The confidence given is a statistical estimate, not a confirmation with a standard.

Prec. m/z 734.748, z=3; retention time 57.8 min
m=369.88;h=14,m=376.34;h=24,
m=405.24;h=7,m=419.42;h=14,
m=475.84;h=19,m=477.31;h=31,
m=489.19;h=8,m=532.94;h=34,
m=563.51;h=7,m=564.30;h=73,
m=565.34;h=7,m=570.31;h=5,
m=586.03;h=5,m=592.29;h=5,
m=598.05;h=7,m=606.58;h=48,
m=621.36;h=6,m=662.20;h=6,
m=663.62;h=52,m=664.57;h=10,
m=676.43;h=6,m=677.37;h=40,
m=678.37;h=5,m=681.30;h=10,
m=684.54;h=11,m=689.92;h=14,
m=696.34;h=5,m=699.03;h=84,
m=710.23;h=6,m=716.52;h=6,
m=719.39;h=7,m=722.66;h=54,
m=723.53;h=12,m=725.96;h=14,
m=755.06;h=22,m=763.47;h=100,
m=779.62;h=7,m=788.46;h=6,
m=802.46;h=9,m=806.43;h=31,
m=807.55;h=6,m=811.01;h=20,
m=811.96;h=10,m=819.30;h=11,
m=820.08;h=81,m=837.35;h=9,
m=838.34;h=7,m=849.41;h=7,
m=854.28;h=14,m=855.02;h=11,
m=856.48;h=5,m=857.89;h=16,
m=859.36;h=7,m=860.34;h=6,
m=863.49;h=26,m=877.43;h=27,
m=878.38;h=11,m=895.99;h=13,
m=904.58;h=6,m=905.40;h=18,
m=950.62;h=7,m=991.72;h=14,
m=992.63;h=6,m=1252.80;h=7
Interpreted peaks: 369.88 b5^2; 376.34 y1; 419.42 b6^2; 475.84 b7^2; 477.31 y2; 532.94 b8^2; 564.30 y3; 565.34 y3 iso1; 570.31 y8^2; 606.58 b9^2; 663.62 b10^2; 677.37 y4; 678.37 y4 iso1; 681.30 b4; 689.92 b11-H2O^2; 699.03 b11^2; 763.47 b12^2; 788.46 y5-H2O; 806.43 y5; 807.55 y5 iso1; 811.01 b13-H2O^2; 820.08 b13^2; 837.35 b6; 863.49 b14^2; 877.43 y6; 878.38 y6 iso1; 905.40 b15-NH3^2 or b15-H2O^2; 950.62 b7
Potential peptides:
1. [+229.1629]-VQSHGVLNFNAELSTK[+229.1629] - 0.99
Monoisotopic mass: 2201.2210 Da; Bonds covered: 12 of 15; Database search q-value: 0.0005; Order not shown by the fragments: V1-H4

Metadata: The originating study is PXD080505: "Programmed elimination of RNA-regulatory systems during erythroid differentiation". The study's record names Homo sapiens and Mus musculus. Experimental condition: material: sorted blood reticulocytes; method: TMT multiplexed, SPS-MS3 with FAIMS; fraction: BPRP fraction 11. Protein cleavage by trypsin. Note that fragmentation was by CID. Fragments were measured at unit resolution, so match them within 0.5 m/z.